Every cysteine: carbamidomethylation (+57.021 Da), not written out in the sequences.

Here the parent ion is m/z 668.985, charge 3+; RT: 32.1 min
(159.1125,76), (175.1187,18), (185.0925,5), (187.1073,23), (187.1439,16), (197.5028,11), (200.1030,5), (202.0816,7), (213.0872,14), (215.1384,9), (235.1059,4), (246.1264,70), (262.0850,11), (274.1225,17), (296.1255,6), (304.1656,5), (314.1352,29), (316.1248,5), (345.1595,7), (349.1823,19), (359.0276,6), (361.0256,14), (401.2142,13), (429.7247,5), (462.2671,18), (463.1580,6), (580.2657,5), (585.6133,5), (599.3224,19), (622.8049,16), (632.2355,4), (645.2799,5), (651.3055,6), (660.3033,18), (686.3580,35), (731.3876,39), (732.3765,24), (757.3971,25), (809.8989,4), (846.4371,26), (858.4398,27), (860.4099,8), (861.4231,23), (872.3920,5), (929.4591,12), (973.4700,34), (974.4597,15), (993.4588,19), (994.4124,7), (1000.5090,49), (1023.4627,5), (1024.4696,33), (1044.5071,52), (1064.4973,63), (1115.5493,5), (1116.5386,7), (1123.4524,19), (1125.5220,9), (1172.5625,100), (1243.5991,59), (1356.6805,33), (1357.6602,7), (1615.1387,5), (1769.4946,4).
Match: SVSNNM(+15.99)LAGAADTASHLSSR
P(correct): 0.99
Modified residues: oxidation on M6 | Elemental formula: C79H133N27O32S | Bond coverage: 15 of 19 | Protein's organism: Sordaria macrospora | Neutral mass: 2003.933 Da | Residues whose order the peaks leave open: S1-V2, S3-M6
Ion assignments: 159.1125 [a2]; 175.1187 [y1]; 187.1073 [b2]; 200.1030 [int(AGA)]; 202.0816 [int(SN)]; 262.0850 [int(NM(+15.99))]; 316.1248 [int(SNN)]; 349.1823 [y3]; 429.7247 [y8++]; 462.2671 [y4]; 463.1580 [int(SNNM(+15.99))]; 599.3224 [y5]; 632.2355 [b6-NH3]; 686.3580 [y6]; 757.3971 [y7]; 858.4398 [y8]; 872.3920 [b18++]; 973.4700 [y9]; 1044.5071 [y10]; 1115.5493 [y11]; 1172.5625 [y12]; 1243.5991 [y13]; 1356.6805 [y14]

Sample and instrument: In terms of species, the sample is from Sordaria macrospora. The sample: strain: R19027 (wild type); genotype: wild type; genome: PRJNA391581; material: mycelium; time: 7 days; medium: BMM liquid medium; method: trypsin digestion, pH 8. Enzymatic digestion was performed using trypsin.